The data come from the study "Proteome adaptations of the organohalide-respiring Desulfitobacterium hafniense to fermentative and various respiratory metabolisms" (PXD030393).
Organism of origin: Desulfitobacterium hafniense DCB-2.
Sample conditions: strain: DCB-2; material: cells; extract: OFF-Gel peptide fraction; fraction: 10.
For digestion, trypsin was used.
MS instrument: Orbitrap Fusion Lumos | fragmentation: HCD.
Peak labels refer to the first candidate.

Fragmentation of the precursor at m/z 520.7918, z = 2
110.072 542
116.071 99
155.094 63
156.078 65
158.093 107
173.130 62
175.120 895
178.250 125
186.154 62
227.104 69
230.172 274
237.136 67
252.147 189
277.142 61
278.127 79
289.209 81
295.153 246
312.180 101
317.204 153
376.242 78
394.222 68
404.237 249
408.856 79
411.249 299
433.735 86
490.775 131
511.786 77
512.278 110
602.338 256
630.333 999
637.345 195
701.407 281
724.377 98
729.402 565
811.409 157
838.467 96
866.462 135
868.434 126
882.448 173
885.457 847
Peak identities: y1 (175.12) | y2 (312.18) | y3 (411.25) | y5 (637.35) | y6 (724.38) | b1 (317.20) | b2 (404.24) | b4 (630.33) | b5 (729.40) | b6 (866.46) | b6(2+) (433.74) | y1-NH3 (158.09) | y2-NH3 (295.15) | y3-NH3 (394.22) | a1 (289.21) | a2 (376.24) | a4 (602.34) | a5 (701.41) | a6 (838.47) | precursor-H2O(2+) (511.79) | precursor-NH3(2+) (512.28) | int(PE) (227.10) | int(VH) (237.14) | immonium H (110.07) | whole tag (230.17)
First choice: [TMT6plex]-SSPEVHR - probable
Mods: a TMT 6/10/11-plex tag on the N-terminus
Error: +7.4 ppm
Explained intensity: 73%
Bond coverage: 5 of 6
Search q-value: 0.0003
Organism: Desulfitobacterium hafniense
Peptide ends: one end was not made by the enzyme